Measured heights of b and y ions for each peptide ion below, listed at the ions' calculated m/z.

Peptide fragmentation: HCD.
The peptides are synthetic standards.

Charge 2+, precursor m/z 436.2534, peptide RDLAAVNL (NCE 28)
132.102 [10] = y1
228.632 [1] = b4++
246.145 [10] = y2
264.150 [1] = b5++
272.135 [3] = b2
313.685 [1] = b6++
345.213 [1] = y3
370.706 [1] = b7++
385.219 [3] = b3
456.257 [19] = b4
527.294 [100] = b5
626.362 [34] = b6
740.405 [20] = b7

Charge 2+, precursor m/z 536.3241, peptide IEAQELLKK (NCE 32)
147.113 [20] = y1
243.134 [76] = b2
275.208 [18] = y2
314.171 [9] = b3
379.742 [2] = y6++
388.292 [11] = y3
415.261 [23] = y7++
442.230 [14] = b4
479.782 [22] = y8++
501.376 [9] = y4
571.272 [9] = b5
630.419 [15] = y5
684.356 [8] = b6
758.477 [15] = y6
797.440 [2] = b7
829.514 [100] = y7
958.557 [43] = y8

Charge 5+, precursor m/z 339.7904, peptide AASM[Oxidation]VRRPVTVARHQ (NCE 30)
143.081 [46] = b2
147.076 [100] = y1
284.135 [29] = y2
305.675 [11] = y5++
356.198 [11] = y6++
454.259 [76] = y8++
489.277 [13] = y12+++
511.274 [85] = y4
518.288 [58] = y13+++
592.832 [10] = b11++
610.342 [41] = y5
711.390 [40] = y6
810.458 [7] = y7
907.511 [8] = y8

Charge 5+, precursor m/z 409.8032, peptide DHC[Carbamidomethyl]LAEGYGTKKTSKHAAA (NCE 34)
161.092 [11] = y2
232.129 [4] = y3
253.093 [66] = b2
343.185 [2] = y7++
367.212 [3] = y11+++
369.188 [10] = y4
407.233 [2] = y8++
413.124 [100] = b3
421.567 [5] = y12+++
440.574 [6] = y13+++
471.280 [4] = y9++
497.283 [4] = y5
507.267 [5] = y15+++
521.804 [8] = y10++
526.208 [37] = b4
550.315 [24] = y11++
584.315 [6] = y6
597.245 [7] = b5
631.846 [5] = y12++
660.357 [14] = y13++
685.363 [8] = y7
724.878 [3] = y14++
813.458 [4] = y8
941.553 [1] = y9

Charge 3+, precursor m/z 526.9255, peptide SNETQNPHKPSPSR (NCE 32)
175.119 [4] = y1
180.106 [1] = y3++
202.082 [42] = b2
272.148 [5] = y5++
331.125 [9] = b3
336.195 [7] = y6++
359.204 [6] = y3
404.725 [14] = y7++
432.173 [2] = b4
446.236 [4] = y4
453.251 [29] = y8++
510.273 [12] = y9++
543.289 [100] = y5
574.302 [23] = y10++
624.826 [74] = y11++
671.383 [16] = y6
689.347 [78] = y12++
746.369 [7] = y13++
808.442 [4] = y7
905.495 [17] = y8
908.386 [1] = b8
1019.538 [4] = y9
1147.597 [1] = y10

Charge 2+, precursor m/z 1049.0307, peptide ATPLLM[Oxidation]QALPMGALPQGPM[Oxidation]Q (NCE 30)
147.076 [8] = y1
294.112 [6] = y2
391.165 [23] = y3
448.186 [25] = y4
496.313 [2] = b5
673.297 [100] = y6
771.407 [5] = b7
786.381 [8] = y7
842.444 [15] = b8
857.419 [3] = y8
955.528 [21] = b9
1142.533 [24] = y11
1255.617 [3] = y12
1311.680 [3] = b13
1424.764 [3] = b14

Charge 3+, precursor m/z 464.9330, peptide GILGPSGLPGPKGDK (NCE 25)
147.113 [10] = y1
171.113 [23] = b2
284.197 [6] = b3
319.161 [3] = y3
341.218 [7] = b4
349.695 [10] = y7++
478.264 [5] = y10++
526.790 [55] = y11++
555.301 [100] = y12++
582.325 [11] = b7
601.330 [5] = y6
611.843 [20] = y13++
698.383 [37] = y7
868.489 [4] = y9
955.521 [5] = y10